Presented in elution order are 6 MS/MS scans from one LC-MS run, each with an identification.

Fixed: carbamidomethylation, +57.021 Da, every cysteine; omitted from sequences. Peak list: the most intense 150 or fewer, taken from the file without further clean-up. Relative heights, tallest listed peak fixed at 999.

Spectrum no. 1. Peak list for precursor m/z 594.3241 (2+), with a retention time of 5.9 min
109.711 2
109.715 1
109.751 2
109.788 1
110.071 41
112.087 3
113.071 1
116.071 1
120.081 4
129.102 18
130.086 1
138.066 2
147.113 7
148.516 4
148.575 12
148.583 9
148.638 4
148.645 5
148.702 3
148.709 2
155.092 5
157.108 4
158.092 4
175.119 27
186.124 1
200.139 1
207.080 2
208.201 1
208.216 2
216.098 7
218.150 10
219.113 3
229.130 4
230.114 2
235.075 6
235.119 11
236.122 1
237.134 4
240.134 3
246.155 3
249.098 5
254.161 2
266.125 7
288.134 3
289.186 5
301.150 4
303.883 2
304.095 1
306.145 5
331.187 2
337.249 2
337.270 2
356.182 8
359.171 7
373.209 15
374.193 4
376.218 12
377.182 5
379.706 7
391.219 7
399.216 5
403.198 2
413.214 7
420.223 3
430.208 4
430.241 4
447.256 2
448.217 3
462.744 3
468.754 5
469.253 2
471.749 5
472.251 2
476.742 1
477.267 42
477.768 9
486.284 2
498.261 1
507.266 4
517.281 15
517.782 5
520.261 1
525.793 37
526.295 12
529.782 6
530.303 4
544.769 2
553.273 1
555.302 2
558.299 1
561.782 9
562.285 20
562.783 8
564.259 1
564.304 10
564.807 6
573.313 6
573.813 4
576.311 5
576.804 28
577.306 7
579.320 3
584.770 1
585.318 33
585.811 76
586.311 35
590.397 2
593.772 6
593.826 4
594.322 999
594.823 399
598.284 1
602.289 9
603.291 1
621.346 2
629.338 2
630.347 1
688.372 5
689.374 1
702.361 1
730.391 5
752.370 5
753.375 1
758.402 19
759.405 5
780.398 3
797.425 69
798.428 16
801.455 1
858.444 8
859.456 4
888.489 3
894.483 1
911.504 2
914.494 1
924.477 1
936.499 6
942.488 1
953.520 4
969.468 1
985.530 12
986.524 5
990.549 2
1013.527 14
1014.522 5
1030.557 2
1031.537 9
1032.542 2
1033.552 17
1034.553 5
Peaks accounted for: y1 at 175.12, y2 at 246.16, y4 at 430.24, y5 at 558.30, y6 at 629.34, y8 at 797.43, y8^2 at 399.22, y9 at 953.52, y9^2 at 477.27, y10^2 at 525.79, b2 at 235.12, b3 at 391.22, b7 at 758.40, b7^2 at 379.71, b9 at 942.49, b9^2 at 471.75, b10 at 1013.53, b10^2 at 507.27, y1-H2O at 157.11, y1-NH3 at 158.09, y2-NH3 at 229.13, y4-NH3 at 413.21, y8-NH3 at 780.40, y9-NH3 at 936.50, y9-NH3^2 at 468.75, y10-NH3 at 1033.55, y10-NH3^2 at 517.28, b3-H2O at 373.21, b3-NH3 at 374.19, b9-H2O at 924.48, b9-H2O^2 at 462.74, b10-H2O^2 at 498.26, a9 at 914.49, a10 at 985.53, p-H2O^2 at 585.32, p-NH3^2 at 585.81, p^2 at 594.32, internal PAA at 240.13, internal PR at 254.16, internal PRPAAQ at 621.35, immonium H at 110.07, immonium R-NH3 at 112.09, b2 isotope at 236.12, y9-NH3^2 isotope at 469.25, b9^2 isotope at 472.25, y9^2 isotope at 477.77, y10-NH3^2 isotope at 517.78, y10^2 isotope at 526.30, p-NH3^2 isotope at 586.31, p^2 isotope at 594.82, b7 isotope at 759.41, y8 isotope at 798.43, b10 isotope at 1014.52, y10-NH3 isotope at 1034.55
Likeliest peptide: HPRPAAQPSAR
Assignment confidence: high
PTMs: none
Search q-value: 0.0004
Observed mass: 1186.634 Da
Order not shown by the fragments: P4-A5, P8-S9

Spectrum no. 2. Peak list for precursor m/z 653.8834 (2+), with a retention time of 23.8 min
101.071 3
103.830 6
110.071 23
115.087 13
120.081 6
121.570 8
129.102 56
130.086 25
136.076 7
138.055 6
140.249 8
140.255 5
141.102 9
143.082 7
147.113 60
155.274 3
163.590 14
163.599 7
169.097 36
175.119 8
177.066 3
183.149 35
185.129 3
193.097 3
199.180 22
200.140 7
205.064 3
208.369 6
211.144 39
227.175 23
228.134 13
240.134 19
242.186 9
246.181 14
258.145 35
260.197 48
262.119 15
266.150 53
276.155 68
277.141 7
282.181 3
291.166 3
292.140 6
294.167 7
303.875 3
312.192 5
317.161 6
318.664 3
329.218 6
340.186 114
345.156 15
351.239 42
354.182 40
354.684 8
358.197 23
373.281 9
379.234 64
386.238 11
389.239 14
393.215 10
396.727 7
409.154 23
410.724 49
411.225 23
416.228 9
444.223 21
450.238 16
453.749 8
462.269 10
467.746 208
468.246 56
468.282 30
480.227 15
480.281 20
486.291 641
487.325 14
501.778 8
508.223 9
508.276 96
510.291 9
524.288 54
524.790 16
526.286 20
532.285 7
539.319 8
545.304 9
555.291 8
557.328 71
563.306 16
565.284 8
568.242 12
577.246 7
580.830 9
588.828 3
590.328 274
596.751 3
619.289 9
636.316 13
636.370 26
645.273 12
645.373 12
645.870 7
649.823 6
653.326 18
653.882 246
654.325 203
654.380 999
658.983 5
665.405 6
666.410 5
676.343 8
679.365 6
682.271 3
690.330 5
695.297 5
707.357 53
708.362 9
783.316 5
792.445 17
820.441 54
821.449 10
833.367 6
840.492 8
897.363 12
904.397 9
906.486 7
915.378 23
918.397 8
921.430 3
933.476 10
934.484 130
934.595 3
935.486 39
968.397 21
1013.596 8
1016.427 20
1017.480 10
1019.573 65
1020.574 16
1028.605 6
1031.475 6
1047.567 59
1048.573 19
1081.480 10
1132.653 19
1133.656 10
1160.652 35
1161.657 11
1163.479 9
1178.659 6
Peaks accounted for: y1 at 147.11, y2 at 260.20, y3 at 373.28, y4 at 487.33, y10 at 1013.60, b2 at 294.17, b5 at 565.28, b6 at 636.32, b6^2 at 318.66, b7 at 707.36, b7^2 at 354.18, b8 at 820.44, b8^2 at 410.72, b9 at 934.48, b9^2 at 467.75, b10 at 1047.57, b10^2 at 524.29, b11 at 1160.65, b11^2 at 580.83, y1-H2O at 129.10, y1-NH3 at 130.09, y2-H2O at 242.19, b2-H2O at 276.16, b2-NH3 at 277.14, b6-NH3 at 619.29, b7-NH3 at 690.33, a7 at 679.37, a8 at 792.45, a9 at 906.49, a10 at 1019.57, a11 at 1132.65, p-NH3^2 at 645.37, p^2 at 653.88, immonium H at 110.07, b7^2 isotope at 354.68, b8^2 isotope at 411.23, b9^2 isotope at 468.25, b10^2 isotope at 524.79, p-NH3^2 isotope at 645.87, b7 isotope at 708.36, b8 isotope at 821.45, b9 isotope at 935.49, a10 isotope at 1020.57, b10 isotope at 1048.57, a11 isotope at 1133.66, b11 isotope at 1161.66
Likeliest peptide: HRAAEAAINILK
Assignment confidence: high
PTMs: none
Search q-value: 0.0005
Observed mass: 1305.752 Da
Order not shown by the fragments: H1-R2, A3-E5

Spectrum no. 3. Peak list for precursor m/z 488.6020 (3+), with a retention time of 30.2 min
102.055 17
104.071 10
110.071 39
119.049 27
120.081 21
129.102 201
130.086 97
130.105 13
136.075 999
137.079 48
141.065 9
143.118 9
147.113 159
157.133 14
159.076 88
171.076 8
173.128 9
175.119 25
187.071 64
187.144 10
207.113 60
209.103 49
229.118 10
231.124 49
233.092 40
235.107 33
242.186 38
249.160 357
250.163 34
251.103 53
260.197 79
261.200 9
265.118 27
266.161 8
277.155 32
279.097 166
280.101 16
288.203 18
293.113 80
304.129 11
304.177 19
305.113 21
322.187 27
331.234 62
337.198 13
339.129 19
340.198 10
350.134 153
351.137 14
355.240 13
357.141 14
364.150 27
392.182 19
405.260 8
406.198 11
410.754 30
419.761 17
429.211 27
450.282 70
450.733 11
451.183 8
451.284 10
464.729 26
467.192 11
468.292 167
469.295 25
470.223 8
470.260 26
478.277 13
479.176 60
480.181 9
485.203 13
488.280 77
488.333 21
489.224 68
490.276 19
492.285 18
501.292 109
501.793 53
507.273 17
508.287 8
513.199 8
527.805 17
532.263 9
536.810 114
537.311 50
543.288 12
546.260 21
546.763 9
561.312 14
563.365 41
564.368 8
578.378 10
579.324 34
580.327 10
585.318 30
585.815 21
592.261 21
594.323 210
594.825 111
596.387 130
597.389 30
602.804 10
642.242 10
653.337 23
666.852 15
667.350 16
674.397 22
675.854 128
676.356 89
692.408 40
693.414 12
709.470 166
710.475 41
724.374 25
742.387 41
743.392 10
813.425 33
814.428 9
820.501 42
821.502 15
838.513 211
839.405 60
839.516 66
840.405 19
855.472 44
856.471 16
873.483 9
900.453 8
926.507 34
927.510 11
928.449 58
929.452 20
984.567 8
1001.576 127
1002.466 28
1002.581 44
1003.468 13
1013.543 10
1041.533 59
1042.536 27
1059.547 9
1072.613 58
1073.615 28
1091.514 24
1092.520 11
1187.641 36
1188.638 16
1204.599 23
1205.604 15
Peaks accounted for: y1 at 147.11, y2 at 260.20, y3 at 331.23, y4 at 468.29, y5 at 596.39, y6 at 709.47, y6^2 at 355.24, y7 at 838.51, y7^2 at 419.76, y8 at 1001.58, y8^2 at 501.29, y9 at 1072.61, y9^2 at 536.81, y10 at 1187.64, y10^2 at 594.32, y11^2 at 675.85, b2 at 277.16, b3 at 392.18, b10 at 1204.60, b10^2 at 602.80, y1-H2O at 129.10, y1-NH3 at 130.09, y2-H2O at 242.19, y4-H2O at 450.28, y7-H2O at 820.50, y7-H2O^2 at 410.75, y8-H2O^2 at 492.29, y9-H2O^2 at 527.81, y10-H2O^2 at 585.32, y11-H2O^2 at 666.85, a2 at 249.16, internal DA-CO at 159.08, internal DA at 187.07, internal AY-CO at 207.11, internal HA at 209.10, internal AY at 235.11, internal YD-CO at 251.10, internal YE-CO at 265.12, internal KH at 266.16, internal YD at 279.10, internal YE at 293.11, internal HAL at 322.19, internal KHA at 337.20, internal YDA at 350.13, internal AYE at 364.15, internal YEL at 406.20, internal DAYE at 479.18, internal ELKH at 508.29, internal YDAY at 513.20, immonium E at 102.06, immonium H at 110.07, immonium Y at 136.08, y1-H2O isotope at 130.11, immonium Y isotope at 137.08, a2 isotope at 250.16, y2 isotope at 261.20, internal YD isotope at 280.10, internal YDA isotope at 351.14, y4-H2O isotope at 451.28, y4 isotope at 469.30, internal DAYE isotope at 480.18, y8^2 isotope at 501.79, y9^2 isotope at 537.31, y10-H2O^2 isotope at 585.82, y10^2 isotope at 594.83, y5 isotope at 597.39, y11-H2O^2 isotope at 667.35, y11^2 isotope at 676.36, y6 isotope at 710.48, y7-H2O isotope at 821.50, y7 isotope at 839.52, y8 isotope at 1002.58, y9 isotope at 1073.62, y10 isotope at 1188.64, b10 isotope at 1205.60
Likeliest peptide: LYDAYELKHALK
Assignment confidence: high
PTMs: none
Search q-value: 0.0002
Observed mass: 1462.784 Da
Order not shown by the fragments: none

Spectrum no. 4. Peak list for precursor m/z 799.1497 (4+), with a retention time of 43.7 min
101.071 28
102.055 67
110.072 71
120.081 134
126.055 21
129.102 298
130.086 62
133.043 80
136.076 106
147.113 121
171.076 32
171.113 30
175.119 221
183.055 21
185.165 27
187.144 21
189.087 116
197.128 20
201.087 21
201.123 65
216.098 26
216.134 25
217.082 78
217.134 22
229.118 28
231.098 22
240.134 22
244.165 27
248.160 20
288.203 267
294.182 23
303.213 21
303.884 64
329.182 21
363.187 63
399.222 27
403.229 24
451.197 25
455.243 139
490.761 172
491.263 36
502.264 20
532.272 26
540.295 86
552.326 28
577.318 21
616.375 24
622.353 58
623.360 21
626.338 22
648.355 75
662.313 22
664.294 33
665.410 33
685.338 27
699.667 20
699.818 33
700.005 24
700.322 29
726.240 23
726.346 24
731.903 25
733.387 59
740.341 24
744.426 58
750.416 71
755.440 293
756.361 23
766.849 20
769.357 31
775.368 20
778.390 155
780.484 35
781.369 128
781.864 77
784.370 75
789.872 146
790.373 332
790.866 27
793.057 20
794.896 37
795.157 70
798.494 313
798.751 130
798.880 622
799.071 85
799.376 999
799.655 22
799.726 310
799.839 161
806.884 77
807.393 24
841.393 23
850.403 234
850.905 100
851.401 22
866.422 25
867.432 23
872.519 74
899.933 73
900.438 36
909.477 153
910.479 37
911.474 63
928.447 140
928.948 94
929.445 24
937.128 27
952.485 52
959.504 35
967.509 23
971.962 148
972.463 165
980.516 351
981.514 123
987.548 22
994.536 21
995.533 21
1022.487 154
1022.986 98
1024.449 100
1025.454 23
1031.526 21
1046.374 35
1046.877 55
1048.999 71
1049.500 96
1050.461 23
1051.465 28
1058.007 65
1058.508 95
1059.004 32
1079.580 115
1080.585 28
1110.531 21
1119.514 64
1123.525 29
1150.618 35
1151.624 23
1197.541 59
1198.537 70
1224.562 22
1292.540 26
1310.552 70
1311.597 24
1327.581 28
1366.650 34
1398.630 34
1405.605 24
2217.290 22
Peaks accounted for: y1 at 175.12, y6 at 685.34, y6^3 at 229.12, y9 at 1024.45, y10 at 1123.53, y11 at 1224.56, y12 at 1311.60, y13 at 1398.63, y13^2 at 699.82, y14^2 at 756.36, y15^2 at 806.88, y16^2 at 850.40, y17^2 at 899.93, y18^2 at 928.45, y19^2 at 971.96, y20^2 at 1022.49, y21^2 at 1058.01, b5 at 552.33, b6 at 665.41, b8 at 909.48, b8^2 at 455.24, b9 at 980.52, b9^2 at 490.76, b10 at 1079.58, b10^2 at 540.30, b11 at 1150.62, b12^2 at 626.34, y16-H2O^2 at 841.39, y21-H2O^2 at 1049.00, p-NH3^4 at 794.90, immonium Q at 101.07, immonium E at 102.06, immonium H at 110.07, b9^2 isotope at 491.26, y13^2 isotope at 700.32, y16^2 isotope at 850.91, y16^2 2nd isotope at 851.40, y17^2 isotope at 900.44, b8 isotope at 910.48, y18^2 isotope at 928.95, y18^2 2nd isotope at 929.45, y19^2 isotope at 972.46, b9 isotope at 981.51, y20^2 isotope at 1022.99, y9 isotope at 1025.45, y21-H2O^2 isotope at 1049.50, y21^2 isotope at 1058.51, y21^2 2nd isotope at 1059.00, b10 isotope at 1080.59, b11 isotope at 1151.62
Likeliest peptide: RPQAVIEDAVATSGVSTLSSTVSHDSQSAHR
Assignment confidence: high
PTMs: none
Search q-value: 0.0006
Observed mass: 3192.570 Da
Order not shown by the fragments: R1-V5, E7-D8, S23-D25, S26-H30

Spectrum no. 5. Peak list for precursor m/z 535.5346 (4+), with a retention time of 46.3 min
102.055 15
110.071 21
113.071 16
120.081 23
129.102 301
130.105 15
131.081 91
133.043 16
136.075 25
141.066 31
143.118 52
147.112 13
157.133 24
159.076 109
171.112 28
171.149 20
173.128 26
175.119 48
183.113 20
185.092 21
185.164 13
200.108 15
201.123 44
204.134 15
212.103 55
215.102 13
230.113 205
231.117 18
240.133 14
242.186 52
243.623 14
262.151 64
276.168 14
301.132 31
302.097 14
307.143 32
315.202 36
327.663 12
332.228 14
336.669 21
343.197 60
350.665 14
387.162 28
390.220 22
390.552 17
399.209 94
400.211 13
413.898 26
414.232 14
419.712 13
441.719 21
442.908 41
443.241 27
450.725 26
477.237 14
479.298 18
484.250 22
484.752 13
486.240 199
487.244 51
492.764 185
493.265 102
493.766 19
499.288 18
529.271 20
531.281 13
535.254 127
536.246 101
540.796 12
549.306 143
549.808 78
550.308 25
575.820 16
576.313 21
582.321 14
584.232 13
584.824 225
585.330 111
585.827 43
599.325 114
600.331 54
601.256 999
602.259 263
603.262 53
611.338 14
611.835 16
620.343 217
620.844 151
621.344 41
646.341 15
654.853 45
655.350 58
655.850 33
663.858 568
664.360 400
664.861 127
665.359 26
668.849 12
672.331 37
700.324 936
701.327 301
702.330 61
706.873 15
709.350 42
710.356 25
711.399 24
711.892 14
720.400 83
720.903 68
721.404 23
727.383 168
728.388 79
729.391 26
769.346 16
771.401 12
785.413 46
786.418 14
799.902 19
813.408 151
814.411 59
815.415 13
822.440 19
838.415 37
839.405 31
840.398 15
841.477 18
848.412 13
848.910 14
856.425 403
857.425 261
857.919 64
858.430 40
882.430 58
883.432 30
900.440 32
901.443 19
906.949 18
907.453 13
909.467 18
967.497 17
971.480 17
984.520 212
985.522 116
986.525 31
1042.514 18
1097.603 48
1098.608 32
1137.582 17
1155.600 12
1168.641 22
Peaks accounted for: y1 at 175.12, y2 at 262.15, y3 at 399.21, y3^2 at 200.11, y4 at 486.24, y5 at 599.33, y6 at 727.38, y7 at 856.43, y8 at 984.52, y8^2 at 492.76, y9 at 1097.60, y9^2 at 549.31, y10 at 1168.64, y10^2 at 584.82, y10^3 at 390.22, y11^2 at 620.34, y11^3 at 413.90, y12^2 at 663.86, y12^3 at 442.91, y13^2 at 720.40, b3 at 387.16, b5 at 601.26, b5^2 at 301.13, b6 at 700.32, b6^2 at 350.67, b7 at 813.41, b8 at 900.44, b8^2 at 450.73, b9 at 971.48, b10 at 1042.51, b11 at 1155.60, b13^2 at 706.87, y7-H2O at 838.42, y7-NH3 at 839.41, y7-H2O^2 at 419.71, y8-NH3 at 967.50, y8-NH3^2 at 484.25, y9-NH3^2 at 540.80, y10-H2O^2 at 575.82, y10-NH3^2 at 576.31, y11-H2O^2 at 611.34, y11-NH3^2 at 611.84, y12-H2O^2 at 654.85, y12-NH3^2 at 655.35, y13-H2O^2 at 711.40, b5-NH3 at 584.23, b8-H2O at 882.43, b8-H2O^2 at 441.72, b9-H2O^2 at 477.24, b11-H2O at 1137.58, a6 at 672.33, a7 at 785.41, p-NH3^4 at 531.28, internal SA-CO at 131.08, internal SA-H2O at 141.07, internal SA at 159.08, internal LS-CO at 173.13, internal LS-H2O at 183.11, internal LS at 201.12, internal SAA-H2O at 212.10, internal DV at 215.10, internal SAA at 230.11, internal LK at 242.19, internal LSAA at 343.20, internal LKEQ at 499.29, immonium E at 102.06, immonium H at 110.07, internal SAA isotope at 231.12, y10^3 isotope at 390.55, y3 isotope at 400.21, y11^3 isotope at 414.23, y12^3 isotope at 443.24, y8-NH3^2 isotope at 484.75, y4 isotope at 487.24, y8^2 isotope at 493.27, y8^2 2nd isotope at 493.77, y9^2 isotope at 549.81, y9^2 2nd isotope at 550.31, y10^2 isotope at 585.33, y10^2 2nd isotope at 585.83, y5 isotope at 600.33, b5 isotope at 602.26, b5 2nd isotope at 603.26, y11^2 isotope at 620.84, y11^2 2nd isotope at 621.34, y12-NH3^2 isotope at 655.85, y12^2 isotope at 664.36, y12^2 2nd isotope at 664.86, y12^2 3rd isotope at 665.36, b6 isotope at 701.33, b6 2nd isotope at 702.33, y13^2 isotope at 720.90, y13^2 2nd isotope at 721.40, y6 isotope at 728.39, y6 2nd isotope at 729.39, a7 isotope at 786.42, b7 isotope at 814.41, b7 2nd isotope at 815.42, y7 isotope at 857.43, y7 2nd isotope at 858.43, b8-H2O isotope at 883.43, b8 isotope at 901.44, y8 isotope at 985.52, y8 2nd isotope at 986.53, y9 isotope at 1098.61
Likeliest peptide: DRDVDVLSAALKEQLSHSR
Assignment confidence: high
PTMs: none
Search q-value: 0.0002
Observed mass: 2138.109 Da
Order not shown by the fragments: D1-D3, V4-D5

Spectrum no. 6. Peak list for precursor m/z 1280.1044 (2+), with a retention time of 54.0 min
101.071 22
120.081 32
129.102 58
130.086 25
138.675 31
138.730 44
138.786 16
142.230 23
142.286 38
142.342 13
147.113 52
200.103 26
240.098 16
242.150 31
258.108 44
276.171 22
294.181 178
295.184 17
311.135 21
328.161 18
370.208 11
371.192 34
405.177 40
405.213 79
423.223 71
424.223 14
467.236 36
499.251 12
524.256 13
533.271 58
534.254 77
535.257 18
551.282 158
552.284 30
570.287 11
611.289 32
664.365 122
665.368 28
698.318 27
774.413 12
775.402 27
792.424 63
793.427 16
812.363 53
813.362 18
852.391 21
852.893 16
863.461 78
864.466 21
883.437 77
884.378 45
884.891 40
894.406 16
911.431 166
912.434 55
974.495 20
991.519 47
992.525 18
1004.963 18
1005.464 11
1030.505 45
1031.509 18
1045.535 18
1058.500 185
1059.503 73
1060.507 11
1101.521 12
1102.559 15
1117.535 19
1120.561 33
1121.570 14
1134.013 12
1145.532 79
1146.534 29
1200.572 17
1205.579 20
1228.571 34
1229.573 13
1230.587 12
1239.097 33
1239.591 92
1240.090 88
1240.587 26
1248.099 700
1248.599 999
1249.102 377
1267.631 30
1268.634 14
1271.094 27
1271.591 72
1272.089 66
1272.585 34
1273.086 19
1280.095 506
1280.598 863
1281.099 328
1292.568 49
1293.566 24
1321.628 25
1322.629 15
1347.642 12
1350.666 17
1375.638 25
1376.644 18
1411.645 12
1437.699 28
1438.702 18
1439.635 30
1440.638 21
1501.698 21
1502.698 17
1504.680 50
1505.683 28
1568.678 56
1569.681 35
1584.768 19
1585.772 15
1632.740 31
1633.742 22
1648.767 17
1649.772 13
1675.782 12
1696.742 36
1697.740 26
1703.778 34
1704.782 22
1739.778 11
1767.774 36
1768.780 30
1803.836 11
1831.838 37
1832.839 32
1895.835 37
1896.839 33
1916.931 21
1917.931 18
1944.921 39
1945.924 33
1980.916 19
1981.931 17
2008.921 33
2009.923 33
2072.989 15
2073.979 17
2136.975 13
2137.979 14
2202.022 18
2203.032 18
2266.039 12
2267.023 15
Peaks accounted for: y1 at 147.11, y2 at 294.18, y3 at 423.22, y4 at 551.28, y5 at 664.37, y6 at 792.42, y7 at 863.46, y8 at 991.52, y9 at 1120.56, y10 at 1267.63, y12 at 1501.70, y13 at 1648.77, b3 at 311.14, b4 at 467.24, b5 at 524.26, b6 at 611.29, b7 at 698.32, b8 at 812.36, b9 at 911.43, b10 at 1058.50, b11 at 1145.53, b12 at 1292.57, b13 at 1439.64, b14 at 1568.68, b15 at 1696.74, b16 at 1767.77, b17 at 1895.84, b18 at 2008.92, b18^2 at 1004.96, b19 at 2136.98, y1-H2O at 129.10, y1-NH3 at 130.09, y2-H2O at 276.17, y3-H2O at 405.21, y4-H2O at 533.27, y4-NH3 at 534.25, y6-H2O at 774.41, y6-NH3 at 775.40, y8-NH3 at 974.50, y9-H2O at 1102.56, y11-CH4SO at 1350.67, y12-CH4SO at 1437.70, y13-CH4SO at 1584.77, b9-NH3 at 894.41, b12-CH4SO at 1228.57, b13-CH4SO at 1375.64, b14-CH4SO at 1504.68, b15-CH4SO at 1632.74, b16-CH4SO at 1703.78, b17-CH4SO at 1831.84, b18-CH4SO at 1944.92, b19-CH4SO at 2072.99, b20-CH4SO at 2202.02, a9 at 883.44, a10 at 1030.51, a11 at 1117.54, a13 at 1411.65, a16 at 1739.78, a18 at 1980.92, p-CH4SO^2 at 1248.10, p-H2O^2 at 1271.09, p-NH3^2 at 1271.59, p^2 at 1280.10, internal AQ at 200.10, internal EQ-H2O at 240.10, internal QI at 242.15, internal EQ at 258.11, internal QAQ at 328.16, internal QIQ at 370.21, internal IQE at 371.19, internal FEQ at 405.18, internal QIQE at 499.25, immonium Q at 101.07, immonium F at 120.08, y2 isotope at 295.18, y3 isotope at 424.22, y4-NH3 isotope at 535.26, y4 isotope at 552.28, y5 isotope at 665.37, y6 isotope at 793.43, b8 isotope at 813.36, y7 isotope at 864.47, b9 isotope at 912.43, y8 isotope at 992.53, b18^2 isotope at 1005.46, a10 isotope at 1031.51, b10 isotope at 1059.50, b10 2nd isotope at 1060.51, y9 isotope at 1121.57, b11 isotope at 1146.53, b12-CH4SO isotope at 1229.57, b12-CH4SO 2nd isotope at 1230.59, p-CH4SO^2 isotope at 1248.60, p-CH4SO^2 2nd isotope at 1249.10, y10 isotope at 1268.63, p-NH3^2 isotope at 1272.09, p-NH3^2 2nd isotope at 1272.59, p-NH3^2 3rd isotope at 1273.09, p^2 isotope at 1280.60, p^2 2nd isotope at 1281.10, b12 isotope at 1293.57, b13-CH4SO isotope at 1376.64, y12-CH4SO isotope at 1438.70, b13 isotope at 1440.64, y12 isotope at 1502.70, b14-CH4SO isotope at 1505.68, b14 isotope at 1569.68, y13-CH4SO isotope at 1585.77, b15-CH4SO isotope at 1633.74, y13 isotope at 1649.77, b15 isotope at 1697.74, b16-CH4SO isotope at 1704.78, b16 isotope at 1768.78, b17-CH4SO isotope at 1832.84, b17 isotope at 1896.84, b18-CH4SO isotope at 1945.92, a18 isotope at 1981.93, b18 isotope at 2009.92, b19-CH4SO isotope at 2073.98, b19 isotope at 2137.98, b20-CH4SO isotope at 2203.03
Likeliest peptide: (pyro)-QAQRGSSNVFSM(ox)FEQAQIQEFK
Assignment confidence: high
PTMs: cyclisation to pyroglutamate on the N-terminus and oxidation on M12
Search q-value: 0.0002
Observed mass: 2558.194 Da
Order not shown by the fragments: Q1-Q3

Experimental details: The sample was obtained from Homo sapiens. Sample details: material: right atrium biopsy; clinical group: mitral valve regurgitation; fraction: 11. Protease used: trypsin. Acquisition: HCD on Q Exactive.